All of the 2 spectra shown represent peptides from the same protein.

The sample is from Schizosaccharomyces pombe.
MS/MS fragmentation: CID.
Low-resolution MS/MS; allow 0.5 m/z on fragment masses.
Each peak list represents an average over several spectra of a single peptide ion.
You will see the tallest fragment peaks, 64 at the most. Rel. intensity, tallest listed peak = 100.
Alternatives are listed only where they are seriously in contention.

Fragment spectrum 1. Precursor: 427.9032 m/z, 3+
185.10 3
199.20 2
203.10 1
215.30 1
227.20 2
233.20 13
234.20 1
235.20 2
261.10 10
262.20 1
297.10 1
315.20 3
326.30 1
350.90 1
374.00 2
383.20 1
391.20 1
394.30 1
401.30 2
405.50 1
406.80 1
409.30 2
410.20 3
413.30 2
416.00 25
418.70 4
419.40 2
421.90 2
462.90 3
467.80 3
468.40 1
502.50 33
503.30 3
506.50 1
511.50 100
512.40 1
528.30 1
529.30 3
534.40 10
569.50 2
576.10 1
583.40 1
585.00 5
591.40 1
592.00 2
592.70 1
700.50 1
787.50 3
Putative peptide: IFPHSPSDLLR
Assignment confidence: 99%
Interpreted peaks: 401.30 -> y3 +LLR; 787.50 -> y7; 462.90 -> y8++ +H; 511.50 -> y9++ +P; 585.00 -> y10++ +F; 261.10 -> b2 +IF; 502.50 -> y9-H2O++; 233.20 -> a2

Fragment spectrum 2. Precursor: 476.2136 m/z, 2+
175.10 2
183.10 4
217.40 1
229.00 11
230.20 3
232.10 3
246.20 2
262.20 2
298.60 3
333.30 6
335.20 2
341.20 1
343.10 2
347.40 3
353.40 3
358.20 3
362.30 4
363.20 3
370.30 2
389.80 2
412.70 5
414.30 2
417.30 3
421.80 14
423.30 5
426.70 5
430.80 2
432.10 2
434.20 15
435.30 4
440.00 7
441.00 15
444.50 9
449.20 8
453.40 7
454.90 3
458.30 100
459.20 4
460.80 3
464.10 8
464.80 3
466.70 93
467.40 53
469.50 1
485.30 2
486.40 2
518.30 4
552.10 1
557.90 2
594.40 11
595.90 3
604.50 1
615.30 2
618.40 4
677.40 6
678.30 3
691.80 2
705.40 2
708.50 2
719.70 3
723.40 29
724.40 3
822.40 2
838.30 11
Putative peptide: IDEC[+57.0215]TTGR
Assignment confidence: 99%
Interpreted peaks: 232.10 -> y2 +GR; 333.30 -> y3 +T; 434.20 -> y4 +T; 594.40 -> y5 +C[+57.0215]; 723.40 -> y6 +E; 838.30 -> y7 +D; 229.00 -> b2 +ID; 358.20 -> b3 +E; 518.30 -> b4 +C[+57.0215]; 417.30 -> y4-NH3; 705.40 -> y6-H2O; 467.40 -> precursor-H2O++; 435.30 -> y4 isotope; 724.40 -> y6 isotope

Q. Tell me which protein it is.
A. Proteasomal ubiquitin receptor ADRM1 homolog rpn1302 (rpn1302, Q9USM1).

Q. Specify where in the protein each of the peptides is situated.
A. IDECTTGR (86-93), IFPHSPSDLLR (282-292).

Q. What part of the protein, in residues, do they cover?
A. The covered part amounts to 19 of 388 residues (5%).